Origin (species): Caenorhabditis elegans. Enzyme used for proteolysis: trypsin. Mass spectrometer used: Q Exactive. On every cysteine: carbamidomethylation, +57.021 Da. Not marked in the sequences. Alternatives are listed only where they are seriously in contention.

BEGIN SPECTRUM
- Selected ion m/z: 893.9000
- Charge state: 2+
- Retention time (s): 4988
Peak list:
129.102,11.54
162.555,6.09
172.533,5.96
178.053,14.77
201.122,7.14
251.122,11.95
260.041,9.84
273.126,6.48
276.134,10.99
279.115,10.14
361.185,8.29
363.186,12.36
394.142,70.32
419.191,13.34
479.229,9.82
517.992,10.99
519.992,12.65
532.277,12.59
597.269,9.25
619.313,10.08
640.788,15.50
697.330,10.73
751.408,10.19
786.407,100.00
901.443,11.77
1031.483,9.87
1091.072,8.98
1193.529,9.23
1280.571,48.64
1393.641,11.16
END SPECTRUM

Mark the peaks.
361.185 [y3], 786.407 [y7], 901.443 [y8], 1193.529 [y10], 597.269 [y10^2], 1280.571 [y11], 640.788 [y11^2], 1393.641 [y12], 697.330 [y12^2], 279.115 [b2], 394.142 [b3], 251.122 [a2], 201.122 [IS internal]

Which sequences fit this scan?
MFDISYEDPAKEGER, high

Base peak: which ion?
m/z 786.407 corresponds to y7, i.e. the last 7 residues (PAKEGER), charge 1+.

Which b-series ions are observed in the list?
b2 and b3.

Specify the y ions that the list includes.
y3, y7, y8, y10, y11 and y12.